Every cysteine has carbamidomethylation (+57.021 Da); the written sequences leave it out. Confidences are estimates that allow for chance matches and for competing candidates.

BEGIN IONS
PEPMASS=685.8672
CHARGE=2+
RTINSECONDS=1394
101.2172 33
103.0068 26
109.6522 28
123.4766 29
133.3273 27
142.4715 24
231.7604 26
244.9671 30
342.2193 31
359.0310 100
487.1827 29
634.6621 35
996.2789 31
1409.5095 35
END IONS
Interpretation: VKNAYGQASSFAK (low, 60%)
Precursor neutral mass: 1369.720 Da
Explained peaks: 342.2193 b3

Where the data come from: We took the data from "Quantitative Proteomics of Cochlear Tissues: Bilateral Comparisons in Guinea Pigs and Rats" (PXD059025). Species listed for the study: Rattus norvegicus and Cavia porcellus. Sample details: run type: fraction series; material: cochlea (whole tissue); health: healthy; extract: SDS-PAGE in-gel trypsin digest; fraction: gel slice 2. Digestion was done with trypsin. Instrument = Q Exactive; fragmentation = HCD.